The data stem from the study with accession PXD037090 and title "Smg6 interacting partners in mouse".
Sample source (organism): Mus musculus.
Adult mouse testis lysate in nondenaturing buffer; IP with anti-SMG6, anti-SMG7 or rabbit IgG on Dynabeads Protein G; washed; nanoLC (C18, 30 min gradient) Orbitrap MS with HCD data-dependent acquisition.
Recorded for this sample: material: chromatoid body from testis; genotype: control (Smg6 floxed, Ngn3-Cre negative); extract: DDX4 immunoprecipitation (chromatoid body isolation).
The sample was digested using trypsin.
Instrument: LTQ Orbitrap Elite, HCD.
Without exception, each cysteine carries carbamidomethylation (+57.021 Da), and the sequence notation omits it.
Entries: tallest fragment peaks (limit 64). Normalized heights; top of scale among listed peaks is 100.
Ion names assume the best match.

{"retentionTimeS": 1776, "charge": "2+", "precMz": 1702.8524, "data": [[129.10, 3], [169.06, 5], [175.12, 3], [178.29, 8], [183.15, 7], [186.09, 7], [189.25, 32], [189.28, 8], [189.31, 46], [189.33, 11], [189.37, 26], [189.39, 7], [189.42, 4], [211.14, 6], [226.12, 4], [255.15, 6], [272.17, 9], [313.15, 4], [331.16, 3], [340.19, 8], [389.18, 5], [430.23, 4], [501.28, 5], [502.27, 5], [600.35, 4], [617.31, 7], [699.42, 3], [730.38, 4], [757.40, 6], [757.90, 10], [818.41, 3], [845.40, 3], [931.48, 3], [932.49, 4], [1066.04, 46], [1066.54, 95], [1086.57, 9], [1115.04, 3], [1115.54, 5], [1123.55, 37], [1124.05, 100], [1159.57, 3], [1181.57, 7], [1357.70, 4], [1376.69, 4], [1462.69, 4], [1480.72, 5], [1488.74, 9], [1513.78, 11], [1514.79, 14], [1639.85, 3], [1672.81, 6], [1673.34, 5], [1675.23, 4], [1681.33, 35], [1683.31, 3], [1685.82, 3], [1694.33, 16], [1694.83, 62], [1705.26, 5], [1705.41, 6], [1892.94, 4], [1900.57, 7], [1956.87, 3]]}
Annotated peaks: 175.12 y1+ +R, 272.17 y2+ +P, 501.28 y4+ +TQ, 600.35 y5+ +V, 699.42 y6+ +V, 1086.57 y9+ +CNI, 1357.70 y12+ +AAE, 1513.78 y13+ +R, 1066.04 y18++, 1123.55 y19++ +D, 331.16 b3+ +TTQ, 430.23 b4+ +V, 818.41 b7+ +PQY, 931.48 b8+ +I, 255.15 y2-NH3+, 1115.04 y19-NH3++, 313.15 b3-H2O+, 1694.33 precursor-NH3++, 389.18 internal PQY, 502.27 internal PQYI, 730.38 internal PQYILD, 932.49 b8+ isotope, 1066.54 y18++ isotope, 1115.54 y19-NH3++ isotope, 1514.79 y13+ isotope, 1694.83 precursor-NH3++ isotope
Matches:
- TTQVPQYILDDFIQNDRAAECNIVVTQPR - 99%
Modifications: only the fixed ones
Calculated monoisotopic mass: 3403.6831 Da
From protein: ATP-dependent RNA helicase A (Dhx9, O70133)
Protein positions: 420-448
Organism: Mus musculus
Residues whose order the peaks leave open: T1-Q3, P5-Y7, L9-D10, F12-D16, A18-E20, C21-I23, T26-Q27